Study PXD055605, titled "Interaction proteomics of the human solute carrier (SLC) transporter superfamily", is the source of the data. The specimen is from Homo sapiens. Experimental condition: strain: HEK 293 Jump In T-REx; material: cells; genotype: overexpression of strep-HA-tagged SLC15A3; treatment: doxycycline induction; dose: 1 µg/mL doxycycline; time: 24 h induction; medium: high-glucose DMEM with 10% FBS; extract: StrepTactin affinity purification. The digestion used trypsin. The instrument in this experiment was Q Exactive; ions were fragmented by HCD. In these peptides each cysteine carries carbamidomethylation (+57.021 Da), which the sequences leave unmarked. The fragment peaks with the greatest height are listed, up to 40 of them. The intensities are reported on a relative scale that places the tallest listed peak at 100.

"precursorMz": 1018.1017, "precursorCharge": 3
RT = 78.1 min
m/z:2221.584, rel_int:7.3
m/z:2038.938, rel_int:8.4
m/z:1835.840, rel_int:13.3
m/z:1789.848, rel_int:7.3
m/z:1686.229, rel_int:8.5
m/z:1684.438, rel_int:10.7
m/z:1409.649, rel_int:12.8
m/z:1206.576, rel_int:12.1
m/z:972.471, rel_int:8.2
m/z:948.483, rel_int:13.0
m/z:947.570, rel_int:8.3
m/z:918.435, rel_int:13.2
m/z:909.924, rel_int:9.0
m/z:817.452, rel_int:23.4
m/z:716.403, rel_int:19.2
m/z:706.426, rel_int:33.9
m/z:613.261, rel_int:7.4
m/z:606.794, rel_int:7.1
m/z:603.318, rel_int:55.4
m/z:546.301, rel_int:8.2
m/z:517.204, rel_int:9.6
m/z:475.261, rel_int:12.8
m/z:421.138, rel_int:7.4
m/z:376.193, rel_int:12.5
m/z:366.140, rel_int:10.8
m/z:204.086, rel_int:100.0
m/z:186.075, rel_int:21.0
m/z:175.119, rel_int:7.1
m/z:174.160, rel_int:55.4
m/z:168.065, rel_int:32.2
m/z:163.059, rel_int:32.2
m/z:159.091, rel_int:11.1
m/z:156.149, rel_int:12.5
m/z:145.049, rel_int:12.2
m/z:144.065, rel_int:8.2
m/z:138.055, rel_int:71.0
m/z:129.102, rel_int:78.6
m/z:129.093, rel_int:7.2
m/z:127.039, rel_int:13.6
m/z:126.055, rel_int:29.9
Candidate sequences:
  WTNDLGSN[Glycan:HexNAc2Hex5]MTIGAVNSR: 0.90
Modifications: an N-glycan of composition HexNAc2Hex5 on N8
Elemental formula: C122H198N26O62S
Precursor mass error: -0.9 ppm
Cleavages seen: 10 of 16
Protein's organism: Gallus gallus
Fragment assignments:
m/z:2221.584, rel_int:7.3, label:n/a
m/z:2038.938, rel_int:8.4, label:Y1
m/z:1835.840, rel_int:13.3, label:n/a
m/z:1789.848, rel_int:7.3, label:n/a
m/z:1686.229, rel_int:8.5, label:n/a
m/z:1684.438, rel_int:10.7, label:n/a
m/z:1409.649, rel_int:12.8, label:n/a
m/z:1206.576, rel_int:12.1, label:y12
m/z:972.471, rel_int:8.2, label:n/a
m/z:948.483, rel_int:13.0, label:y9
m/z:947.570, rel_int:8.3, label:n/a
m/z:918.435, rel_int:13.2, label:Y0++
m/z:909.924, rel_int:9.0, label:n/a
m/z:817.452, rel_int:23.4, label:y8
m/z:716.403, rel_int:19.2, label:y7
m/z:706.426, rel_int:33.9, label:n/a
m/z:613.261, rel_int:7.4, label:b5-NH3
m/z:606.794, rel_int:7.1, label:n/a
m/z:603.318, rel_int:55.4, label:y6
m/z:546.301, rel_int:8.2, label:y5
m/z:517.204, rel_int:9.6, label:b4
m/z:475.261, rel_int:12.8, label:y4
m/z:421.138, rel_int:7.4, label:n/a
m/z:376.193, rel_int:12.5, label:y3
m/z:366.140, rel_int:10.8, label:oxonium HexHexNAc
m/z:204.086, rel_int:100.0, label:oxonium HexNAc
m/z:186.075, rel_int:21.0, label:oxonium HexNAc-H2O
m/z:175.119, rel_int:7.1, label:y1
m/z:174.160, rel_int:55.4, label:n/a
m/z:168.065, rel_int:32.2, label:oxonium HexNAc-2H2O
m/z:163.059, rel_int:32.2, label:n/a
m/z:159.091, rel_int:11.1, label:immonium W
m/z:156.149, rel_int:12.5, label:n/a
m/z:145.049, rel_int:12.2, label:n/a
m/z:144.065, rel_int:8.2, label:oxonium HexNAc fragment
m/z:138.055, rel_int:71.0, label:oxonium HexNAc fragment
m/z:129.102, rel_int:78.6, label:n/a
m/z:129.093, rel_int:7.2, label:n/a
m/z:127.039, rel_int:13.6, label:n/a
m/z:126.055, rel_int:29.9, label:n/a